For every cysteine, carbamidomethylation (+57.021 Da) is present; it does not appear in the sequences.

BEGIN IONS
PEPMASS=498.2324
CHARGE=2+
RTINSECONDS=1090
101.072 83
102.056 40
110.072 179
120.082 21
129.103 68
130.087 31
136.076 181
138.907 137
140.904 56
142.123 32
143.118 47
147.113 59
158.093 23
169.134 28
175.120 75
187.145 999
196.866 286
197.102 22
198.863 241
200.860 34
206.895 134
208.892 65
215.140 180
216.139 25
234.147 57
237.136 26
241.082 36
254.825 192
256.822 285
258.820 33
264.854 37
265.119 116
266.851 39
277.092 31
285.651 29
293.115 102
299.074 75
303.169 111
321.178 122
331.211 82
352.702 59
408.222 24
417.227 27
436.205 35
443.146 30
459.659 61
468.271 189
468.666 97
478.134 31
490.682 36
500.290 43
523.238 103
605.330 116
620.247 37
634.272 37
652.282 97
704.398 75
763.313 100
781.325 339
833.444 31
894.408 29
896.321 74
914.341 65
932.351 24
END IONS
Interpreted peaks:
147.113  y1 +K
234.147  y2 +S
321.178  y3 +S
436.205  y4 +D
523.238  y5 +S
652.282  y6 +E
781.325  y7 +E
894.408  y8 +L
215.140  b2 +TL
129.103  y1-H2O
130.087  y1-NH3
303.169  y3-H2O
634.272  y6-H2O
763.313  y7-H2O
187.145  a2
102.056  imm E
Best candidate: TLEESDSSK
Match probability: 99%
Modifications: none | Calculated monoisotopic mass: 994.4455 Da | Error: +4.8 ppm | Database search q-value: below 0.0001 | Source protein: Protein FMP52, mitochondrial (FMP52, Q5AP65) | Protein's organism: Candida albicans | Order not shown by the fragments: none

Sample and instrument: Sample: Candida albicans. Sample conditions: material: isolated mitochondria; extract: FASP trypsin digest. For digestion, trypsin was used. Mass spectrometer LTQ Orbitrap Elite, fragmentation HCD.